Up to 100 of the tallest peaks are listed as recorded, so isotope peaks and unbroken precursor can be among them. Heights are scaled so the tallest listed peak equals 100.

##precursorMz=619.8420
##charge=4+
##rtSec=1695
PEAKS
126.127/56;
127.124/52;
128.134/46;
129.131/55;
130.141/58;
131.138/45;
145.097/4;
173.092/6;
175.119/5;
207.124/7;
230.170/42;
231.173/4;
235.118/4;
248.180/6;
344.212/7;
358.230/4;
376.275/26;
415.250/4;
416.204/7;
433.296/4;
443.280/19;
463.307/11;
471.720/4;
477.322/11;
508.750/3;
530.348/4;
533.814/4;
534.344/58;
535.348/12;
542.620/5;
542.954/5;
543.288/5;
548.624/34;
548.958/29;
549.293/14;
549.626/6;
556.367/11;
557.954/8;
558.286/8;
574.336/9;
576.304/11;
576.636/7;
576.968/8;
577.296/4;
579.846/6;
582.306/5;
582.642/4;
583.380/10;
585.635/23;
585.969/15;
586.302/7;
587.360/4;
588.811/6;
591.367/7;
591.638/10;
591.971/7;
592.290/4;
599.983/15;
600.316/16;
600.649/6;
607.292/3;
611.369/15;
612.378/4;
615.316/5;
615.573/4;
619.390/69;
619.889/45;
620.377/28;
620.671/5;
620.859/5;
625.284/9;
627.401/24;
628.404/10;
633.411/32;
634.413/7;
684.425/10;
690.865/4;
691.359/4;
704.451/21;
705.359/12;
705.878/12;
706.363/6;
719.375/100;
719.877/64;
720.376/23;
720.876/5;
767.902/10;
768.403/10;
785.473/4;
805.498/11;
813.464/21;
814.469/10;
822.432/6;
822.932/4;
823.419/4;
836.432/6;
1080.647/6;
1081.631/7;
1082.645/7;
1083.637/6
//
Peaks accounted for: tag reporter = 126.13 | tag reporter = 127.12 | tag reporter = 128.13 | tag reporter = 129.13 | tag reporter = 130.14 | tag reporter = 131.14 | int. TA-CO = 145.10 | int. TA = 173.09 | int. PH-CO = 207.12 | cleaved tag = 230.17 | cleaved tag M+1 = 231.17 | int. PH = 235.12 | b1+ = 344.21 | y1+ = 376.28 | b2+ = 443.28 | y2+ = 477.32 | b7++ = 533.81 | y3+ = 534.34 | y3+ M+1 = 535.35 | b3+ = 556.37 | b13+++ = 557.95 | b13+++ M+1 = 558.29 | b14+++ = 591.64 | b14+++ M+1 = 591.97 | b15+++ = 615.32 | int. PRPC[Carbamidomethyl]GG = 625.28 | y4+ = 633.41 | y4+ M+1 = 634.41 | b4+ = 684.43 | b10++ = 690.87 | y5+ = 704.45 | y12++ = 705.88 | b11++ = 719.38 | b11++ M+1 = 719.88 | b11++ M+2 = 720.38 | b11++ M+3 = 720.88 | b12++ = 767.90 | b12++ M+1 = 768.40 | a5+ = 785.47 | y6+ = 805.50 | b5+ = 813.46 | b5+ M+1 = 814.47 | b13++ = 836.43
Candidate: [TMT6plex]-NVIQEPRPC[Carbamidomethyl]GGPHTAVGTK[TMT6plex]
How sure: 0.99
Monoisotopic mass: 2475.3422 Da; Bonds covered: 15 of 18; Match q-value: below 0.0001; Organism: Homo sapiens; Observed mass: 2475.339 Da; Order taken from the database: P6-R7, P8-G10

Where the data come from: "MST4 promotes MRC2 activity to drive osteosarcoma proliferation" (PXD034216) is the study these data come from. The sample is from Homo sapiens. Experimental condition: strain: SaOS-2; material: osteosarcoma cells; tmt mix: MST4 overexpression and empty vector control, three replicates each. Cleavage enzyme: trypsin. Instrument: Orbitrap Fusion (fragmentation by HCD).